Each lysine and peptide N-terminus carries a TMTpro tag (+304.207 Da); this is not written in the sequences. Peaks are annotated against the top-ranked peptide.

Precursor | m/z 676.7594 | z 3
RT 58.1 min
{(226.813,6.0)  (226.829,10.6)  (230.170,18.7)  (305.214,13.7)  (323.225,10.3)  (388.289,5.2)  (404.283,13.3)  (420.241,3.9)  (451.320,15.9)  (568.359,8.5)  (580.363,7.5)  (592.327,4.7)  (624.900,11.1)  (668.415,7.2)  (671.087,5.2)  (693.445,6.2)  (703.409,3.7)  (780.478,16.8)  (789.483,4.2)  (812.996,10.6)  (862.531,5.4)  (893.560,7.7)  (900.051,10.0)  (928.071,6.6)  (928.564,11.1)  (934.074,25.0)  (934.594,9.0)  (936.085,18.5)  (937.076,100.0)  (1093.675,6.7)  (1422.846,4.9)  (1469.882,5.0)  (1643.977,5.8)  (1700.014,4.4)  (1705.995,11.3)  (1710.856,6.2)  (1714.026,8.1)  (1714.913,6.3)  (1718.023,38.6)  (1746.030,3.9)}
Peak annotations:
780.478 → y4
451.320 → y1
305.214 → whole tag
404.283 → b1
624.900 → b6++
812.996 → y9++
568.359 → b5++
893.560 → y5
580.363 → y2
668.415 → b7++
693.445 → y3
671.087 → precursor-NH3+++
789.483 → b9++
703.409 → b4
Possible identities: {"VGNQKLSLEK": 0.99}
Modifications: only the fixed ones | Elemental formula: C72[13C]21H161N17[15N]6O25 | Observed mass: 2027.256 Da | Residues the ladder does not order: G2-Q4

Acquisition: The proteins underwent trypsin digestion. The experiment used Orbitrap Fusion Lumos as its mass spectrometer.